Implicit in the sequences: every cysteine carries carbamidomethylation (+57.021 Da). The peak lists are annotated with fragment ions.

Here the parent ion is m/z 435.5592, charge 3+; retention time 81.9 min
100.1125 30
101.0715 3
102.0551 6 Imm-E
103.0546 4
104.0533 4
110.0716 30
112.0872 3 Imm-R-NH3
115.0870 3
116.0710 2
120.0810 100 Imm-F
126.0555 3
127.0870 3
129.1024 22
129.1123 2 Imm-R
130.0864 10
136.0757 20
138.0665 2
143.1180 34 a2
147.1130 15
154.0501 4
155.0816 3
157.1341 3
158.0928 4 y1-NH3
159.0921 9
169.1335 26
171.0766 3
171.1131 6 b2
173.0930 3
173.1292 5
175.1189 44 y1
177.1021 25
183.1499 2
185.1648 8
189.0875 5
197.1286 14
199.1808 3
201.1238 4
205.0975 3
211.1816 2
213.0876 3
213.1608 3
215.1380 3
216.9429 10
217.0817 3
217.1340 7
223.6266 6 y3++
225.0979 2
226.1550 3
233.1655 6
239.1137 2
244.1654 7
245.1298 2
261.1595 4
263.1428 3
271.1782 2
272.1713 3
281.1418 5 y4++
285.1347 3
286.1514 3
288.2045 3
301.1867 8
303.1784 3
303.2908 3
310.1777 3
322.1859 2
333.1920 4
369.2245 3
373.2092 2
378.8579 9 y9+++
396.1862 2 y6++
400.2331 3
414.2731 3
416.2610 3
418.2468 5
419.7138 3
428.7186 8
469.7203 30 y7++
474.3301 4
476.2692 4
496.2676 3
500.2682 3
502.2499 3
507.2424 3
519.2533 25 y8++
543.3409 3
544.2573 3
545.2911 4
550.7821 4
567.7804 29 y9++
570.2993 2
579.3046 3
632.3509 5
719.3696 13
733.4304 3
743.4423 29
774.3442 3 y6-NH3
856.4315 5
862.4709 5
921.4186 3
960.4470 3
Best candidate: GIPVFTEDRDR, probability 0.99
Modified residues: none
Chemical formula: C56H89N17O19
Theoretical neutral mass: 1303.6521 Da
Share of listed intensity explained: 38%
Bonds covered: 7 of 10
Protein's organism: Homo sapiens
Precursor neutral mass: 1303.656 Da

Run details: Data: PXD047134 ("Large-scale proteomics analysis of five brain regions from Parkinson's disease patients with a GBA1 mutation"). Organism of origin: Homo sapiens. Recorded for this sample: material: brain tissue; clinical group: idiopathic Parkinson's disease. Digestion protease: trypsin. Acquisition: HCD on Q Exactive HF.